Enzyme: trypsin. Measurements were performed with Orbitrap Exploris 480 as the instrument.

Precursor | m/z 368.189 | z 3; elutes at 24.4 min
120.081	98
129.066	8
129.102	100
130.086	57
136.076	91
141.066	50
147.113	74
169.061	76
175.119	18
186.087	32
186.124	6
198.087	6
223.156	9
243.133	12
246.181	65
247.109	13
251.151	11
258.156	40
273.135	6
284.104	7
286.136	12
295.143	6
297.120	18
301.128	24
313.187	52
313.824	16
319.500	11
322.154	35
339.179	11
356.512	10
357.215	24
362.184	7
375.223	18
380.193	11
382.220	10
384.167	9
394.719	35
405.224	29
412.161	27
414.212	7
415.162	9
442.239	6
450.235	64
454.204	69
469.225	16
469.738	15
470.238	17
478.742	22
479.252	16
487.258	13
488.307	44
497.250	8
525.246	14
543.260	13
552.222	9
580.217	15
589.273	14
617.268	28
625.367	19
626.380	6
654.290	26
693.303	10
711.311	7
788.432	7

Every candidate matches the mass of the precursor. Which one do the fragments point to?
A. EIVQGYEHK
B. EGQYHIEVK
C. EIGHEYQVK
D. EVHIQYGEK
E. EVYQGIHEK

Answer: B

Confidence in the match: 99%
Annotation:
129.10  y1-H2O
136.08  Y immonium
169.06  b2-H2O
147.11  y1
246.18  y2
450.24  y7-NH3^2
130.09  y1-NH3
313.19  y5^2
488.31  y4
394.72  y6^2
186.09  GQ internal
357.22  y3-H2O
301.13  YH internal
478.74  y8-NH3^2
625.37  y5
297.12  b3-H2O
375.22  y3
487.26  y8^2
543.26  YHIE internal
243.13  IE internal
251.15  HI internal
380.19  HIE internal
223.16  HI-CO internal
414.21  YHI internal
711.31  b6-NH3
788.43  y6
362.18  parent-H2O^3
273.14  YH-CO internal